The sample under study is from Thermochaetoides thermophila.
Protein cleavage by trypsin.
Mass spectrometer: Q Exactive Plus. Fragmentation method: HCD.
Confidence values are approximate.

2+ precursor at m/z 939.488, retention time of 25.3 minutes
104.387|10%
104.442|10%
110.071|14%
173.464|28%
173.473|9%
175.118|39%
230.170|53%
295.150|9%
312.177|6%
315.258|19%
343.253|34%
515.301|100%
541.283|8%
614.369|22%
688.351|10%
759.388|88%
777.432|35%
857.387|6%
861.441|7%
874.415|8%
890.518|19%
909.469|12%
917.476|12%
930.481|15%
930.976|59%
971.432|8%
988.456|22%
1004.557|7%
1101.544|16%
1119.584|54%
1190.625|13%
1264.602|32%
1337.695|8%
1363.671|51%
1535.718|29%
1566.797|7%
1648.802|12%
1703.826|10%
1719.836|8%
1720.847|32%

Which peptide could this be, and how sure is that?
[TMT6plex]-LGDVYINDAFGTAHR
Est. probability: 99%

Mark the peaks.
b3 = 515.30, y7 = 759.39, precursor-NH3^2 = 930.98, b8 = 1119.58, tag ion = 230.17, y12 = 1363.67, y1 = 175.12, b5 = 777.43, b1 = 343.25, y11 = 1264.60, y14 = 1535.72, y9 = 988.46, b4 = 614.37, a1 = 315.26, b6 = 890.52, y10 = 1101.54, precursor-H2O^2 = 930.48, immonium H = 110.07, b9 = 1190.63, y6 = 688.35, y2-NH3 = 295.15, y5 = 541.28, b10 = 1337.70, y8 = 874.42, y9-NH3 = 971.43, b7 = 1004.56, b13 = 1566.80, y8-NH3 = 857.39, y2 = 312.18